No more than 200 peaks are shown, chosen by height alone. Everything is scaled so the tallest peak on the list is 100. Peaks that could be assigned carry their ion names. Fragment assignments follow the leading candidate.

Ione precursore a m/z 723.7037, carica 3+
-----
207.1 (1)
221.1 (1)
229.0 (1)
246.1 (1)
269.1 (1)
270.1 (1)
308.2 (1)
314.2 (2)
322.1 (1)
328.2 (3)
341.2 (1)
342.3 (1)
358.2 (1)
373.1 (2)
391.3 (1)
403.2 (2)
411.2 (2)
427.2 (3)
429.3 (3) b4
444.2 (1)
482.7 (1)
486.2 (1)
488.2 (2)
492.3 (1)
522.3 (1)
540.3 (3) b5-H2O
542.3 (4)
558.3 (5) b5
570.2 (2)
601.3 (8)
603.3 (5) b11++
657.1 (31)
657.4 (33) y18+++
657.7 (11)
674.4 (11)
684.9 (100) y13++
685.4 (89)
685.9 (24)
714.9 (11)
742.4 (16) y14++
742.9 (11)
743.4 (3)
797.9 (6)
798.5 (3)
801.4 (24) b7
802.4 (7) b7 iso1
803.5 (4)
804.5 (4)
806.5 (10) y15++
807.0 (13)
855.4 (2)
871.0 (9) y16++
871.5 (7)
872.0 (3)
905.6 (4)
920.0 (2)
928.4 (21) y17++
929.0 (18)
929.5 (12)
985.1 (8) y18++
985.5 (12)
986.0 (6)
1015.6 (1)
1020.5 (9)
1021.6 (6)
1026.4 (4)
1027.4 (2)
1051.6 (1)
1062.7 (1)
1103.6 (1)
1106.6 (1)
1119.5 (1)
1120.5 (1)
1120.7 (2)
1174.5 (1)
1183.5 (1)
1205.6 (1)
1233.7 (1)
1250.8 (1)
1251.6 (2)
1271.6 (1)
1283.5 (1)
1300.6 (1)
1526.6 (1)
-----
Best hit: SILDEQDPPPLSSFPGASRR [90%]
Modifications: none
Elemental formula: C94H149N27O32
Calculated mass: 2168.0862 Da
Precursor mass error: +1.4 ppm
Intensity explained: 40%
Bond coverage: 7 of 19
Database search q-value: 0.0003
Protein: DNA-directed RNA polymerase subunit omega (rpoZ, A0A1E7YNV3)
Location: 61-80
Observed mass: 2168.089 Da

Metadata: Source species: Acidithiobacillus caldus. Recorded for this sample: material: planktonic cells. Proteins were cut into peptides with trypsin. Instrument: LTQ Orbitrap Elite. Fragment m/z values are accurate only to about 0.5.